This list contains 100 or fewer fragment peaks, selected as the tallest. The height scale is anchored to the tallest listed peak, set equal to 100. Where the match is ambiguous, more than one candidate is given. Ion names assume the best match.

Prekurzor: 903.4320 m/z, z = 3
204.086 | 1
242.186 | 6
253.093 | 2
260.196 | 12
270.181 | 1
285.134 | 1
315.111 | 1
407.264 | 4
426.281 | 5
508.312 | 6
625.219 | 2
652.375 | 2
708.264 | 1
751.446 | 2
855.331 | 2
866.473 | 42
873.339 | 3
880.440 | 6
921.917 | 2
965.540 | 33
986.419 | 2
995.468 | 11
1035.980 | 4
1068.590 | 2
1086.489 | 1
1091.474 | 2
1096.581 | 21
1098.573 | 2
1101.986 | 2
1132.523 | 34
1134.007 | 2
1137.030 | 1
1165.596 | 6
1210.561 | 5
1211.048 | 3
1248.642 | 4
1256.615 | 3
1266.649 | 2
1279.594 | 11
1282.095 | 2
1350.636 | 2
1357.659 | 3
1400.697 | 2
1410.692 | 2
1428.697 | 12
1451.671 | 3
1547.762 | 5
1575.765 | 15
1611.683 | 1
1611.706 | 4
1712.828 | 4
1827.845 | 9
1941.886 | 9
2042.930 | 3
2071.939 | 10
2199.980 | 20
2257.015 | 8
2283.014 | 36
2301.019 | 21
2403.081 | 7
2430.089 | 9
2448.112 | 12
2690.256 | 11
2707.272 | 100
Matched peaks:
  260.196 y2
  407.264 y3
  508.312 y4
  880.440 y7
  995.468 y8
  1132.523 y9
  1279.594 y10
  1350.636 y11
  1451.671 y12
  1611.706 y13
  242.186 y2-H2O
Peptide matches:
* (+42.01)-LVRPEVDVM(+15.99)C(+57.02)TAFHDNEETFLK (0.65)
* (+42.01)-LVRP(+15.99)EVDVMC(+57.02)TAFHDNEETFLK (0.10)
Too few site-determining ions to place the modification firmly.
Observed mass: 2707.274 Da

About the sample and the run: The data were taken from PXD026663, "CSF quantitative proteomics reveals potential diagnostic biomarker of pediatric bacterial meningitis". Material from Homo sapiens was analysed. Sample details: material: cerebrospinal fluid. The proteins underwent trypsin digestion. The instrument was Q Exactive. Fragment m/z values are singly charged equivalents where a charge could be assigned, and as recorded otherwise.